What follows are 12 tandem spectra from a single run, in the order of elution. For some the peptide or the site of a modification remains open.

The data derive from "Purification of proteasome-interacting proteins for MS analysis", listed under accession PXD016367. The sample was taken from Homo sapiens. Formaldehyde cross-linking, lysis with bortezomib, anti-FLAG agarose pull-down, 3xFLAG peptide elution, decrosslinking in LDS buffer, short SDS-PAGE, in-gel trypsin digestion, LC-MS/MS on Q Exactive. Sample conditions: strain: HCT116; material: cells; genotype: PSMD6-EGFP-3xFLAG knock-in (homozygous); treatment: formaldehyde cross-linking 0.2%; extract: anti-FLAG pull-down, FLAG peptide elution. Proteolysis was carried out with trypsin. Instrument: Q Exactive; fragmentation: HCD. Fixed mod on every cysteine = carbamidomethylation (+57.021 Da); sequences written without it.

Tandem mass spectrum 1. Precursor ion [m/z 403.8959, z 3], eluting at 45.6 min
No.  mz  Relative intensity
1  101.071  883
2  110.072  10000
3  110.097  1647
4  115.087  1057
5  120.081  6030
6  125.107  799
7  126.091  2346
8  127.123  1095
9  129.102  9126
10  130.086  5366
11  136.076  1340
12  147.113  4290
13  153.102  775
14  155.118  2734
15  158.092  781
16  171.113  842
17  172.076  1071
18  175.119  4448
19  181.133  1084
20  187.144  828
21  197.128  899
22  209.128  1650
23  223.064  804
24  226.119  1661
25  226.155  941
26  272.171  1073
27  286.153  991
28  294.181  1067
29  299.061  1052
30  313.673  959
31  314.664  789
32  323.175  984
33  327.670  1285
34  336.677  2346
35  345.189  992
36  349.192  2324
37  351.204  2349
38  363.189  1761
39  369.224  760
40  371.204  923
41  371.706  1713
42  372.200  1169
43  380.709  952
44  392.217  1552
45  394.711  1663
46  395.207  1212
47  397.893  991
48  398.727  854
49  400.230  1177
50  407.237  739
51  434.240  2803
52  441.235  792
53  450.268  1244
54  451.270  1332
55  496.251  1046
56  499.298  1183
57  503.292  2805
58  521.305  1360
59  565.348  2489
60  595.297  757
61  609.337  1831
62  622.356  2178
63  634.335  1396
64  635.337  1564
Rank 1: [Delta:H(2)C(2)]-KAPQHTAVGFK [strong, 90%]
Neutral mass: 1208.666 Da
Explained peaks:
101.07,imm(Q)
110.07,imm(H)
120.08,imm(F)
127.12,a1
129.10,y1-H2O
130.09,y1-NH3
147.11,y1
153.10,b3-H2O^2
155.12,b1
171.11,int(AV)
209.13,b2-NH3
226.12,int(PQ)
226.16,b2
286.15,b5-NH3^2
294.18,y2
336.68,b6-NH3^2
345.19,b6^2
351.20,y3
371.20,y7-H2O^2
371.71,b7-H2O^2
372.20,b7-NH3^2
380.71,b7^2
397.89,precursor-H2O^3
434.24,b4-NH3
450.27,y4
451.27,b4
521.31,y5
622.36,y6
634.34,int(PQHTAV)

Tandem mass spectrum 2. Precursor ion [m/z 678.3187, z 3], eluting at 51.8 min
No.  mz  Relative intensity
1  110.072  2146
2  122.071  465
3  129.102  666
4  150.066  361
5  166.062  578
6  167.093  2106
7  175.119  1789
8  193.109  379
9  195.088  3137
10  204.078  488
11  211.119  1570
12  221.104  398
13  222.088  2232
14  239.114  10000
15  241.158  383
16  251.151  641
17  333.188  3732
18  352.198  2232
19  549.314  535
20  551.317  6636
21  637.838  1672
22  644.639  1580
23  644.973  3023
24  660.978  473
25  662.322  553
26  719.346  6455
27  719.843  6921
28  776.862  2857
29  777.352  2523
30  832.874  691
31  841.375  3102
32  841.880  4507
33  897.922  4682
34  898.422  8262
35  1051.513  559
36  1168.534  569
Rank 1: THLEN[Deamidated]NRFGGSGSQVDSAR [moderate, 80%] / THLENN[Deamidated]RFGGSGSQVDSAR [very weak, 10%]
Same sequence; the site is what is uncertain.
Neutral mass: 2031.934 Da
Explained peaks for the leading candidate:
110.07,imm(H)
175.12,y1
211.12,a2
221.10,b2-H2O
239.11,b2
251.15,int(HL)
333.19,y3
352.20,b3
644.64,y18^3
644.97,y18^3 iso1
662.32,y13^2
719.35,y14^2
719.84,y14^2 iso1
776.86,y15^2
832.87,y16-NH3^2
841.38,y16^2
841.88,b16-H2O^2
897.92,y17^2
898.42,y17^2 iso1

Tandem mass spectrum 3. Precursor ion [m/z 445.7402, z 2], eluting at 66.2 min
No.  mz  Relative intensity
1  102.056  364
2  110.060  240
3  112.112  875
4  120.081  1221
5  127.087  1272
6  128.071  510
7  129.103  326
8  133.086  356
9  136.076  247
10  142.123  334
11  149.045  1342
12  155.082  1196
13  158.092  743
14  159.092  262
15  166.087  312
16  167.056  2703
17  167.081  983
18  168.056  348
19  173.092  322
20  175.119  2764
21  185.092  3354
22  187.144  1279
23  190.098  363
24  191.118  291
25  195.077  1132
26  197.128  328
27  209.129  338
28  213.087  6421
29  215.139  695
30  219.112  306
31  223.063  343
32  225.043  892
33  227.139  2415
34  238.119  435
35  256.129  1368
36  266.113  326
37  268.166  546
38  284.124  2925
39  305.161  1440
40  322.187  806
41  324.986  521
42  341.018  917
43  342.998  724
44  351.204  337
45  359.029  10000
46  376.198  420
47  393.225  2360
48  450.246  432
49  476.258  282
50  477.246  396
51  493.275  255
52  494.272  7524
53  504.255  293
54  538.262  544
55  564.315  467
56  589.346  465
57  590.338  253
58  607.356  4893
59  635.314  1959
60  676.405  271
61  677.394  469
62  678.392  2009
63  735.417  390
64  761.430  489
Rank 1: [Delta:H(2)C(2)]-EGALTAFR [strong, 85%]
Neutral mass: 889.466 Da
Explained peaks:
102.06,imm(E)
120.08,imm(F)
128.07,a1
155.08,int(TA-H2O)
158.09,y1-NH3
173.09,int(TA)
175.12,y1
185.09,a2
187.14,int(LT-CO)
191.12,int(AF-CO)
195.08,b2-H2O
197.13,int(LT-H2O)
213.09,b2
215.14,int(LT)
219.11,int(AF)
256.13,a3
266.11,b3-H2O
284.12,b3
305.16,y2-NH3
322.19,y2
376.20,y3-NH3
393.23,y3
476.26,y4-H2O
477.25,y4-NH3
494.27,y4
589.35,y5-H2O
607.36,y5
678.39,y6
735.42,y7

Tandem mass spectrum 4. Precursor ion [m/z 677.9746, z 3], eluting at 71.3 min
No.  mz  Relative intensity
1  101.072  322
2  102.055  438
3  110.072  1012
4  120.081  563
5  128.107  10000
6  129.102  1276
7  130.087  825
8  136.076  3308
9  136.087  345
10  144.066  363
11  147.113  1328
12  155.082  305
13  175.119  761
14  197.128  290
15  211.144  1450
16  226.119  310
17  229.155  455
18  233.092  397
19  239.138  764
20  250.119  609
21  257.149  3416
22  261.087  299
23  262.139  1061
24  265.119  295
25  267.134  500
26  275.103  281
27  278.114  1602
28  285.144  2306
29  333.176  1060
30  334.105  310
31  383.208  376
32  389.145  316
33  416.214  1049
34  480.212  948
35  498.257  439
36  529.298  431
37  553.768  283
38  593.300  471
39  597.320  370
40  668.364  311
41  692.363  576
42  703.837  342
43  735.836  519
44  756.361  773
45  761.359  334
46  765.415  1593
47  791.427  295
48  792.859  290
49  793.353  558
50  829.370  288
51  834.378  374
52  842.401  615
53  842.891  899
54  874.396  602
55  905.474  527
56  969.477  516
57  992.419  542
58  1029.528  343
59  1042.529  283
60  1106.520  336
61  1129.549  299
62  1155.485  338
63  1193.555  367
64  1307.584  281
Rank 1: [Acetyl]-LEYNYNSHNVYIM[Oxidation]ADK [strong, 85%]
Neutral mass: 2030.902 Da
Explained peaks:
102.06,imm(E)
110.07,imm(H)
128.11,a1
129.10,y1-H2O
130.09,y1-NH3
136.08,imm(Y)
147.11,y1
250.12,int(YN-CO)
257.15,a2
262.14,y2
267.13,b2-H2O
278.11,int(YN)
285.14,b2
333.18,y3
334.11,int(M[Oxidation]AD)
416.21,y4-CH4SO
480.21,y4
529.30,y5-CH4SO
553.77,y9^2
593.30,y5
692.36,y6-CH4SO
703.84,y12-CH4SO^2
735.84,y12^2
756.36,y6
791.43,y7-CH4SO
792.86,y13^2
874.40,y14^2
905.47,y8-CH4SO
969.48,y8
1042.53,y9-CH4SO
1106.52,y9
1193.56,y10

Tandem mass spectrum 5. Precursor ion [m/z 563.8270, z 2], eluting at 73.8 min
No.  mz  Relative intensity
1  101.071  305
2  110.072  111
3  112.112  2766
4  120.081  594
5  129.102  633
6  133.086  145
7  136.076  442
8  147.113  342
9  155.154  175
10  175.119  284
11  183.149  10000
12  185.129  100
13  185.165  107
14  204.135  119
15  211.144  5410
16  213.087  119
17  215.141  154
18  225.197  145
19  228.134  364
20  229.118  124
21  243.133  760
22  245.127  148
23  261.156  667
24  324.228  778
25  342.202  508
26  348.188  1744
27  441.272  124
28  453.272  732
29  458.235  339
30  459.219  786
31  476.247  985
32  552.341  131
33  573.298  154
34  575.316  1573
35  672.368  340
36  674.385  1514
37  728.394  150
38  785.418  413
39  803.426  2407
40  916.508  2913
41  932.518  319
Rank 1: [Delta:H(2)C(2)]-ALLEVVQSGGK [strong, 85%]
Neutral mass: 1125.639 Da
Explained peaks:
101.07,imm(Q)
129.10,y1-H2O
147.11,y1
183.15,a2
204.14,y2
211.14,b2
215.14,int(LE-CO)
228.13,int(VQ)
229.12,int(EV)
243.13,int(LE)
261.16,y3
324.23,b3
342.20,int(LEV)
348.19,y4
441.27,int(LEVV)
453.27,b4
458.24,y5-H2O
459.22,y5-NH3
476.25,y5
552.34,b5
575.32,y6
674.39,y7
785.42,y8-H2O
803.43,y8
916.51,y9

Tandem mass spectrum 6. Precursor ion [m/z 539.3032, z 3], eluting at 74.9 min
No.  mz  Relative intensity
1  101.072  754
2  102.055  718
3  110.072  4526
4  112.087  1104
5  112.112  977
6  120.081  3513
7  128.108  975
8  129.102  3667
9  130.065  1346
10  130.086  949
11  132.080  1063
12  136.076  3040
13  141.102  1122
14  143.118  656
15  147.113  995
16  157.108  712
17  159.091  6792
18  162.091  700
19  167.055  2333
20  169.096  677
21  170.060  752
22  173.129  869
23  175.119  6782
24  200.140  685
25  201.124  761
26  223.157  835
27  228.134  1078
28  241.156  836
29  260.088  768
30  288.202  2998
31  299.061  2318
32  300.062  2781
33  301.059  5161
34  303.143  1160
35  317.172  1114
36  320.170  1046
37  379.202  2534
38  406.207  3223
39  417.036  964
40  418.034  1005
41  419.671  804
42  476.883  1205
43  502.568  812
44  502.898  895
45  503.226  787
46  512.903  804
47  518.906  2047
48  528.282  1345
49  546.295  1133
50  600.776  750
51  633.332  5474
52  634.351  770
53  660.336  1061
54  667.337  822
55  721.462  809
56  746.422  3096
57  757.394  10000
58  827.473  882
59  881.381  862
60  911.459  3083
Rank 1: [Delta:H(2)C(2)]-ELHINLIPNKQDR [moderate, 80%]
Neutral mass: 1614.888 Da
Explained peaks:
101.07,imm(Q)
102.06,imm(E)
110.07,imm(H)
112.09,imm(R-NH3)
157.11,y1-H2O
175.12,y1
241.16,a2
317.17,b5^2
379.20,y6^2
406.21,b3
528.28,y4-H2O
546.30,y4
633.33,b5
660.34,y5
746.42,b6
757.39,y6

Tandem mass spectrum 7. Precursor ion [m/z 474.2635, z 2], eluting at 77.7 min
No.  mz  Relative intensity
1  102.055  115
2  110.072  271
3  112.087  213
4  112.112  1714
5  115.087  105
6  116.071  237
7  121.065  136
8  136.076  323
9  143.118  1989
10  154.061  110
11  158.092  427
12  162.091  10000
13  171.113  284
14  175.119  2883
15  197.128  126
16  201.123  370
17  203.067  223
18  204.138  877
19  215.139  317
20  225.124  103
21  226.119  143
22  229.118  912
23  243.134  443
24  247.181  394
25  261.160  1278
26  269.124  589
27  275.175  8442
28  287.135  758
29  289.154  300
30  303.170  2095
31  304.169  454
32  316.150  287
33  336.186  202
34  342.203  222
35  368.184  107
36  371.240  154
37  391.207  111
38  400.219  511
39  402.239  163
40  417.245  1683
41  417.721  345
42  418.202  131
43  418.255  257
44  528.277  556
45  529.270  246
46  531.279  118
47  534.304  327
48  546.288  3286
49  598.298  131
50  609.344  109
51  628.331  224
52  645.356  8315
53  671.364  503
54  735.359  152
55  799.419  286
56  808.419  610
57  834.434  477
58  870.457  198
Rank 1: [Delta:H(2)C(2)]-IYVEIER [moderate, 80%]
Neutral mass: 946.512 Da
Explained peaks:
102.06,imm(E)
112.09,imm(R-NH3)
112.11,a1
136.08,imm(Y)
158.09,y1-NH3
175.12,y1
201.12,int(VE-CO)
215.14,int(EI-CO)
225.12,int(EI-H2O)
229.12,int(VE)
243.13,int(EI)
275.18,a2
287.14,y2-NH3
303.17,b2
342.20,int(VEI)
400.22,y3-NH3
402.24,b3
417.25,y3
528.28,y4-H2O
531.28,b4
546.29,y4
628.33,y5-NH3
645.36,y5
808.42,y6

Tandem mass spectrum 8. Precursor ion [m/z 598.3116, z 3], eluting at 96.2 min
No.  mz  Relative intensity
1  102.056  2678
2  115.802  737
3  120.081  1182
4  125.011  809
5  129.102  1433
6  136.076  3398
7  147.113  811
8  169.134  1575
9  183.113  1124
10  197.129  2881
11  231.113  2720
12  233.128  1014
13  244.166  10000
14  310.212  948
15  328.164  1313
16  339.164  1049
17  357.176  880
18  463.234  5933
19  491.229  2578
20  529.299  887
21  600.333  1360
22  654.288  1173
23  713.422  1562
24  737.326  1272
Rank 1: [Delta:H(2)C(2)]-FGPYYTEPVIAGLDPK [strong, 90%]
Neutral mass: 1791.913 Da
Explained peaks:
102.06,imm(E)
120.08,imm(F)
129.10,y1-H2O
136.08,imm(Y)
147.11,y1
169.13,int(PV-CO)
197.13,int(PV)
231.11,b2
244.17,y2
310.21,int(PVI)
328.16,b3
357.18,int(AGLD)
463.23,a4
491.23,b4
529.30,y5
600.33,y6
654.29,b5
713.42,y7
737.33,b6-H2O

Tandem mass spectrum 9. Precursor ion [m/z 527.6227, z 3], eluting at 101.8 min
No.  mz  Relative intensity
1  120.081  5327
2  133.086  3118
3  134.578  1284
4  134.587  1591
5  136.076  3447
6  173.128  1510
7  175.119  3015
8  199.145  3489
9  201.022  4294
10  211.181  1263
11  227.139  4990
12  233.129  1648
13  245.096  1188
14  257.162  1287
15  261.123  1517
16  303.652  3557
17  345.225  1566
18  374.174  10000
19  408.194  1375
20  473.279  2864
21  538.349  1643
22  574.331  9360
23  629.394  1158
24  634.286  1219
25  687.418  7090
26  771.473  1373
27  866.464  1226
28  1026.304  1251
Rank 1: [Delta:H(2)C(2)]-SLM[Oxidation]PYFLLTQAVR [strong, 90%]
Neutral mass: 1579.846 Da
Explained peaks:
120.08,imm(F)
136.08,imm(Y)
175.12,y1
199.15,a2
227.14,b2
233.13,int(PY-CO)
245.10,int(M[Oxidation]P)
257.16,y2-NH3
261.12,int(PY)
345.23,y3
374.17,b3
408.19,int(PYF)
473.28,y4
574.33,y5
634.29,b5
687.42,y6

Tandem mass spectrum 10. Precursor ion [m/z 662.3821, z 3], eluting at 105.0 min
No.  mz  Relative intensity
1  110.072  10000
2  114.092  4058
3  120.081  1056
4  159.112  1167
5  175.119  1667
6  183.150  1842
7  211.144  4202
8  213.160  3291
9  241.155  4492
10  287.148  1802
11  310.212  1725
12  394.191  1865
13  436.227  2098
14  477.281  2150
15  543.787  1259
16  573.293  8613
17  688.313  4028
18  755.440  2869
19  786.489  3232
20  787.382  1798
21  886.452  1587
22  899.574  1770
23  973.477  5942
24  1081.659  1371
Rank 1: [Acetyl]-VVVHPLVLLSVVDHFNR [strong, 85%]
Neutral mass: 1984.124 Da
Explained peaks:
110.07,imm(H)
114.09,a1
120.08,imm(F)
175.12,y1
183.15,int(PL-CO)
211.14,int(PL)
213.16,a2
241.16,b2
287.15,y4^2
310.21,int(PLV)
394.19,y6^2
436.23,y3
477.28,b4
543.79,y9^2
573.29,y4
688.31,y5
786.49,b7
787.38,y6
886.45,y7
899.57,b8
973.48,y8
1081.66,b10-H2O

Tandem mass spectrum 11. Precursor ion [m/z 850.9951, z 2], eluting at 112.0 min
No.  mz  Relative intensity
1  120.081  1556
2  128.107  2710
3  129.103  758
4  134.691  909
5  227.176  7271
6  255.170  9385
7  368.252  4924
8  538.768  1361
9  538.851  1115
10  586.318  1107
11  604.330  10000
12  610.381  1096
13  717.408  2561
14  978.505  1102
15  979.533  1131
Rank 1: [Acetyl]-LVLLELNFLPTTGTK [weak, 40%]
Neutral mass: 1699.976 Da
Explained peaks:
120.08,imm(F)
128.11,a1
129.10,y1-H2O
227.18,a2
255.17,b2
368.25,b3
586.32,y6-H2O
604.33,y6
610.38,b5
717.41,y7

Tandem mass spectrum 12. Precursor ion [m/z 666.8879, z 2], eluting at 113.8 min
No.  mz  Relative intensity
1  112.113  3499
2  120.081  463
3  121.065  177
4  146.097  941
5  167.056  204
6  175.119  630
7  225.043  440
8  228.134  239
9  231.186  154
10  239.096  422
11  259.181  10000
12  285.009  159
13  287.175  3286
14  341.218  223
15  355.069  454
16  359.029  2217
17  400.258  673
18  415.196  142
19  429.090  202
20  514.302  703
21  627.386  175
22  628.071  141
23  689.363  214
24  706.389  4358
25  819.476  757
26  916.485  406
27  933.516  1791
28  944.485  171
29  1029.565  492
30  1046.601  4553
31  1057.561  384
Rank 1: [Delta:H(2)C(2)]-FILNLPTFSVR [moderate, 80%]
Neutral mass: 1331.761 Da
Explained peaks:
120.08,imm(F)
146.10,a1
175.12,y1
228.13,int(LN)
259.18,a2
287.18,b2
341.22,int(ILN)
400.26,b3
514.30,b4
627.39,b5
689.36,y6-NH3
706.39,y6
819.48,y7
916.49,y8-NH3
933.52,y8
1029.57,y9-NH3
1046.60,y9